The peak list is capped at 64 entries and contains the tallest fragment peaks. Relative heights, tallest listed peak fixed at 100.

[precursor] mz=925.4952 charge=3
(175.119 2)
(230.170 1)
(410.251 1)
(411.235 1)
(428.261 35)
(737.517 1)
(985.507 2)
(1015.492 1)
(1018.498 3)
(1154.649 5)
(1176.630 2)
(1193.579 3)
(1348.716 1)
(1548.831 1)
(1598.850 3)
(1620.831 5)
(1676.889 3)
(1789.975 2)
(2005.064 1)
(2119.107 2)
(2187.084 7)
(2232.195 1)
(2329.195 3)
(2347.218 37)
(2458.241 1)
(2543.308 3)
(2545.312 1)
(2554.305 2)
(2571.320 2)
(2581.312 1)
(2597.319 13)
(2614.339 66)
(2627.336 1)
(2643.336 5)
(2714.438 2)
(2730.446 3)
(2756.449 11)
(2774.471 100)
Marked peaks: 175.119 -> y1 +R, 428.261 -> y4 +PVG, 985.507 -> y9, 1598.850 -> y15, 737.517 -> b1 +(tmtpro)-K(tmtpro), 1176.630 -> b5, 1348.716 -> b7 +AT, 1548.831 -> b9 +LS, 1676.889 -> b10 +Q, 1789.975 -> b11 +I, 2005.064 -> b13 +TN, 2119.107 -> b14 +N, 2232.195 -> b15 +I, 2347.218 -> b16 +D, 410.251 -> y4-H2O, 411.235 -> y4-NH3, 2329.195 -> b16-H2O, 2774.471 -> prec
Suggested sequence: (tmtpro)-K(tmtpro)AC(cam)ADATLSQITNNIDPVGR with a sodium ion in place of a proton (+21.982 Da) (unlocalised), strong, 90%

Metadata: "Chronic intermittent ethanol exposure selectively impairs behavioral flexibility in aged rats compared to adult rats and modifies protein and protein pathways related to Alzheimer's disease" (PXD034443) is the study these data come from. Sample species: Rattus norvegicus. Conditions of this sample: material: hippocampus; time: aged (70 weeks old at start); tmt mix: ethanol gavage and water gavage rats; fraction: 7. The protein sample was treated with trypsin for digestion. Acquired on Q Exactive HF.